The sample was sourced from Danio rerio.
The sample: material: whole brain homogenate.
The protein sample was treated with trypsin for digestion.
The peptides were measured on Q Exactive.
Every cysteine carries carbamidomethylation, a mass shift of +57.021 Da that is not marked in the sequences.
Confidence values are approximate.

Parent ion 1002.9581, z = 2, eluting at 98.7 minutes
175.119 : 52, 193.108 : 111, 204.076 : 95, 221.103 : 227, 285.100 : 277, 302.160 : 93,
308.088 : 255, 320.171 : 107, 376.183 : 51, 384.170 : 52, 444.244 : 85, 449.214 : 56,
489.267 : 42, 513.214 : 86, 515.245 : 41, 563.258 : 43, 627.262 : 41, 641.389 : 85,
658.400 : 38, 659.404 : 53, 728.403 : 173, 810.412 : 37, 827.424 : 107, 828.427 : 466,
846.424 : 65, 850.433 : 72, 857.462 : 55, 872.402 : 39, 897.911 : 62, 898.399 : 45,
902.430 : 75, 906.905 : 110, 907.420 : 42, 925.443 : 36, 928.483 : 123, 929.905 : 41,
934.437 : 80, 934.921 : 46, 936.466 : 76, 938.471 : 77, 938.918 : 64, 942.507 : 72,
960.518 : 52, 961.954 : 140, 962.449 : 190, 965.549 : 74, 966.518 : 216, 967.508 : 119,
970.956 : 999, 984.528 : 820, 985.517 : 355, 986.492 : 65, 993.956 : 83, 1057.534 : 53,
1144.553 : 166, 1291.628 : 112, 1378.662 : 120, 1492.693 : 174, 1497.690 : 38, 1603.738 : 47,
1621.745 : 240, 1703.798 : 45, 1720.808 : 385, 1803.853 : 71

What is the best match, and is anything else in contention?
HM(ox)VENSFSEAEGARPAEK (0.99)

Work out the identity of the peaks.
b2-CH4SO at 221.103, b2 at 285.100, b3-CH4SO at 320.171, b3 at 384.170, y4 at 444.244, b4-CH4SO at 449.214, b4 at 513.214, b5-CH4SO at 563.258, b5 at 627.262, y7 at 728.403, y8 at 857.462, y17-CH4SO++ at 902.430, y9 at 928.483, b17++ at 929.905, y17++ at 934.437, prec-CH4SO++ at 970.956, prec-H2O++ at 993.956, y10 at 1057.534, y11 at 1144.553, y12 at 1291.628, y13 at 1378.662, y14 at 1492.693, y15-H2O at 1603.738, y15 at 1621.745, y16-NH3 at 1703.798, y16 at 1720.808, y17-CH4SO at 1803.853

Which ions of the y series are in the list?
y4, y7, y8, y9, y10, y11, y12, y13, y14, y15, y16 and y17.

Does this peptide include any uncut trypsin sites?
No, none.

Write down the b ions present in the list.
b2, b3, b4, b5 and b17.

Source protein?
Matrilin-4 isoform X1 (matn4, A0AC58JRA4), residues 797 to 814.